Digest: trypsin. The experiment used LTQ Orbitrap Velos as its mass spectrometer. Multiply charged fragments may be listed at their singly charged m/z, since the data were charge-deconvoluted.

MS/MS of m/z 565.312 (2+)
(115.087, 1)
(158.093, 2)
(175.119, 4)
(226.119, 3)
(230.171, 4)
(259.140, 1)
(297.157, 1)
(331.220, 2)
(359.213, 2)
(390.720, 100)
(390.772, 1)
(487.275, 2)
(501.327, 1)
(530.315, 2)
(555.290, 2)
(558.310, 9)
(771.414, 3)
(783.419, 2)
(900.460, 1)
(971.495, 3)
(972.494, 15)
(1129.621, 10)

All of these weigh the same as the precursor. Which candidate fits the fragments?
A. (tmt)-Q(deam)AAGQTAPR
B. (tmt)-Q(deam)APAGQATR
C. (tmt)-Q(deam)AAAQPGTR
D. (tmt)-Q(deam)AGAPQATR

Answer: D
b and y ions with a match: 4 for A, 4 for B, 4 for C and 6 for D.

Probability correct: 99%
Fragment annotation:
m/z 175.119: y1
m/z 771.414: y8
m/z 359.213: b1
m/z 487.275: b3
m/z 558.310: b4
m/z 783.419: b6
m/z 158.093: y1-NH3
m/z 259.140: y2-NH3
m/z 555.290: y5-NH3
m/z 331.220: a1
m/z 530.315: a4
m/z 1129.621: precursor
m/z 230.171: tag ion